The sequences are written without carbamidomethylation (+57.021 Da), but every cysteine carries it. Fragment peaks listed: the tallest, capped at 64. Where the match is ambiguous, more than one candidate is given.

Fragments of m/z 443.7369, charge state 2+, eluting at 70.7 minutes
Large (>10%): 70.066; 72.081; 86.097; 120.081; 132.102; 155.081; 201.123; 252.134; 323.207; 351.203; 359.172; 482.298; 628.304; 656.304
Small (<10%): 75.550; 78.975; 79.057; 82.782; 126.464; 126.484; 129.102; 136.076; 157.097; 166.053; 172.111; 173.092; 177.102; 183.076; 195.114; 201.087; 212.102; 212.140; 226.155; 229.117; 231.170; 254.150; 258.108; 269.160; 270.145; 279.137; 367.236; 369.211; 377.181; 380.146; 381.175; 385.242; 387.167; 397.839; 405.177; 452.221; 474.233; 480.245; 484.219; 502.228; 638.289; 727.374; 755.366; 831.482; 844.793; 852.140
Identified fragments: y1 (132.102), y2 (231.170), y4 (385.242), y5 (482.298), b2 (201.087), b3 (258.108), b4 (405.177), b5 (502.228), b7 (656.304), b8 (755.366), y4-H2O (367.236), b2-H2O (183.076), b4-H2O (387.167), b5-H2O (484.219), b7-H2O (638.289), a2 (173.092), a4 (377.181), a5 (474.233), a7 (628.304), a8 (727.374), int(GV-CO) (129.102), int(PG) (155.081), int(GV) (157.097), int(PP) (195.114), int(PPG) (252.134), int(PGV) (254.150), int(PPGV) (351.203), Imm-P (70.066), Imm-V (72.081), Imm-L/I (86.097), Imm-F (120.081)
Interpretation: EAGFPPGVL
Estimated confidence: possible, 50%
Other candidates: EAGFPPGVI (possible, 50%)
Leucine and isoleucine cannot be told apart here.
Measured neutral mass: 885.459 Da

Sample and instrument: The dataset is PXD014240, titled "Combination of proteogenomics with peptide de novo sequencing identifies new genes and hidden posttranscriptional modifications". The sample was prepared from Sordaria macrospora. Digestion protease: trypsin.